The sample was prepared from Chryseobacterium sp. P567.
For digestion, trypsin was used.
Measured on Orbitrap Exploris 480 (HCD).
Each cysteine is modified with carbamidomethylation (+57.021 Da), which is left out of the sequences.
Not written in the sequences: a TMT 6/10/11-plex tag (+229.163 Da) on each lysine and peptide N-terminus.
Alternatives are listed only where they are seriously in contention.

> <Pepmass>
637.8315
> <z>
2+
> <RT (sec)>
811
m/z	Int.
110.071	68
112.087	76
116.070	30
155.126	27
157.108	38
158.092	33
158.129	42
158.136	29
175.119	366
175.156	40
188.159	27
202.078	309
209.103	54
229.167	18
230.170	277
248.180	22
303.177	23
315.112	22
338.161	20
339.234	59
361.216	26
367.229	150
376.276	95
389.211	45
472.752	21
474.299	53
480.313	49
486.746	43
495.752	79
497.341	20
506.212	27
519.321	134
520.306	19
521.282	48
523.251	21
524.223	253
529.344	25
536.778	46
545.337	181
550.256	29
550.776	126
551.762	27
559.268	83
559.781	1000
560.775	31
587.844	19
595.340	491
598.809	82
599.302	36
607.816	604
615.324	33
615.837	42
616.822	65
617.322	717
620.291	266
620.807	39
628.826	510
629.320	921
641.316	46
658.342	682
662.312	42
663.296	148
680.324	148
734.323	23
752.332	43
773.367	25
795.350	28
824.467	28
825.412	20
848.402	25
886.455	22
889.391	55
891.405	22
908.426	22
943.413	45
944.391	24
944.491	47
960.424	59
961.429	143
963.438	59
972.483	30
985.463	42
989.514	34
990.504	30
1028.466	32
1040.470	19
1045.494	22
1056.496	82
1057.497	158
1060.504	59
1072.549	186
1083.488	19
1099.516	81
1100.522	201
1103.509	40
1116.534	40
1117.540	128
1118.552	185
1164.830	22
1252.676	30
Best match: HLDHAFQR with a sodium ion in place of a proton (+21.982 Da); the site is not settled
Posterior probability: 0.90
Close rivals: n/a
Precursor neutral mass: 1273.648 Da
Labelled peaks: [(110.071, "imm(H)"), (112.087, "imm(R-17)"), (157.108, "y1-18"), (158.092, "y1-17"), (175.119, "y1"), (230.170, "whole tag"), (303.177, "y2"), (339.234, "a1"), (367.229, "b1"), (480.313, "b2"), (486.746, "b6^2+"), (521.282, "y4"), (550.776, "b7^2+"), (617.322, "b3"), (628.826, "precursor-18^2+"), (629.320, "precursor-17^2+"), (641.316, "y5-17"), (658.342, "y5"), (795.350, "y6"), (825.412, "b5"), (891.405, "y7-17"), (908.426, "y7"), (944.491, "a6"), (972.483, "b6")]